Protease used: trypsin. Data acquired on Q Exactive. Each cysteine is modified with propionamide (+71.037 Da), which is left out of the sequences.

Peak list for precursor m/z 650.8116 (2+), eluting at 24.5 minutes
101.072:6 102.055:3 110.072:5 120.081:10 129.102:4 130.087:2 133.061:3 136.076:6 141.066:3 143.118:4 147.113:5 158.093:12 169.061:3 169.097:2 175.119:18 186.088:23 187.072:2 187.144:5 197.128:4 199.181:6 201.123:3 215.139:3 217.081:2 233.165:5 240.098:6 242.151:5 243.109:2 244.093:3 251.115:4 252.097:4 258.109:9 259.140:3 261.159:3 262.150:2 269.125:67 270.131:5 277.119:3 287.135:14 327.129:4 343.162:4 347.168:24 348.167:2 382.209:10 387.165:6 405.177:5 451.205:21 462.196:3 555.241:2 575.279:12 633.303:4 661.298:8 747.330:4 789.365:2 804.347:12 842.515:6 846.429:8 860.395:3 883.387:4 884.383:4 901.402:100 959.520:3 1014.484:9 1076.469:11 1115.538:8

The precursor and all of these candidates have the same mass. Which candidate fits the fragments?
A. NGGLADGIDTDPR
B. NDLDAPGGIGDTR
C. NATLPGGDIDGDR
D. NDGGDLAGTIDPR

Option C: NATLPGGDIDGDR. Totals of matched b and y ions: 1 for A, 2 for B, 12 for C and 1 for D.

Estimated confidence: 0.99
Fragment matches: 158.093 is a2 | 169.061 is b2-NH3 | 175.119 is y1 | 186.088 is b2 | 187.144 is internal-TL-CO | 197.128 is internal-TL-H2O | 215.139 is internal-TL | 259.140 is a3 | 269.125 is b3-H2O | 287.135 is b3 | 327.129 is internal-PGGD | 343.162 is internal-GGDI | 347.168 is y3 | 382.209 is b4-H2O | 451.205 is y9^2 | 462.196 is y4 | 555.241 is internal-PGGDID | 575.279 is y5 | 747.330 is y7 | 804.347 is y8 | 883.387 is y9-H2O | 884.383 is y9-NH3 | 901.402 is y9 | 1014.484 is y10 | 1115.538 is y11